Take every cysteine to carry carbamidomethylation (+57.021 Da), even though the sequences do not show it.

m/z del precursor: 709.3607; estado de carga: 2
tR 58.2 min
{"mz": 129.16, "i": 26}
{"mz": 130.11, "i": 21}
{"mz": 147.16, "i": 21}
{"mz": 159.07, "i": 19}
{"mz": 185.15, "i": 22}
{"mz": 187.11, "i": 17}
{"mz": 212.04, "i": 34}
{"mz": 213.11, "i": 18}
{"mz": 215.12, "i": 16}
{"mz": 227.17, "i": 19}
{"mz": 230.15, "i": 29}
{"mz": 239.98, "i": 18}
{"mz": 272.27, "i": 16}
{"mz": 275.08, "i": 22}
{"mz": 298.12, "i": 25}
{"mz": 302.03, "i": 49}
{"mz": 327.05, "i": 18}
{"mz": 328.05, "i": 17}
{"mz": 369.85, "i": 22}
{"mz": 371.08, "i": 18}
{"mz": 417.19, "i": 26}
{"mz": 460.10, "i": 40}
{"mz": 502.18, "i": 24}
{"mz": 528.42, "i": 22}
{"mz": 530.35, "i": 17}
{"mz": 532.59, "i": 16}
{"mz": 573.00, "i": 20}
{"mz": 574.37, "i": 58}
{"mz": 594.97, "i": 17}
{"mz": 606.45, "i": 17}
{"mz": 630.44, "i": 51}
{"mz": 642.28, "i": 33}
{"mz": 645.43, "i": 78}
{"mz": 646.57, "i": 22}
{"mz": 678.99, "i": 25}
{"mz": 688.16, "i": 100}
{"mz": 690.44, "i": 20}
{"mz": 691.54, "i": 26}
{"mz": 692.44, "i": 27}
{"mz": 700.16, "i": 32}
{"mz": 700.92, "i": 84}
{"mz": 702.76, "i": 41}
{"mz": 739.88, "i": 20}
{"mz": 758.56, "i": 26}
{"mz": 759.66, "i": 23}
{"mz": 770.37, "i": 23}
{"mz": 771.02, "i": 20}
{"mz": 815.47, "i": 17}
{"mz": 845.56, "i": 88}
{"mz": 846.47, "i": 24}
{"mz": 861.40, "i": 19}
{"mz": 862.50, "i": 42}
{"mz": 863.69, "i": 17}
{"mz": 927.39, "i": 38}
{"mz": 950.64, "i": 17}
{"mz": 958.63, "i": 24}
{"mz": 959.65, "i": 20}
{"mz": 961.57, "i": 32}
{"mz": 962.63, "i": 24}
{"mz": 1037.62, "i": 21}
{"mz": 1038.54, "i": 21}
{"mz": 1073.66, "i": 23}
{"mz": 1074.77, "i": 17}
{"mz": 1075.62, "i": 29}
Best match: [Carbamyl]-DADDLSIAGIEKK, fair, 80%
Measured neutral mass: 1416.707 Da
Marked peaks: 845.56 y8+ | 645.43 y6+ | 574.37 y5+ | 630.44 y12++ | 460.10 b4+ | 212.04 b2-H2O+ | 642.28 b6-H2O+ | 700.16 precursor-H2O++ | 230.15 b2+ | 758.56 y7+ | 129.16 y1-H2O+ | 958.63 y9+ | 846.47 y8+ iso1 | 1073.66 y10+ | 646.57 y6+ iso1 | 147.16 y1+ | 159.07 b1+ | 327.05 b3-H2O+ | 594.97 y11++ | 1074.77 y10+ iso1

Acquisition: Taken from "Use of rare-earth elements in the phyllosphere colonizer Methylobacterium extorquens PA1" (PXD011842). Organism(s): Methylorubrum extorquens PA1. The sample: strain: PA1; material: bacterial cells; setting: in planta (Arabidopsis thaliana phyllosphere). Protease: trypsin. Instrument: Orbitrap Fusion (fragmentation by HCD). Fragment tolerance: 0.5 m/z.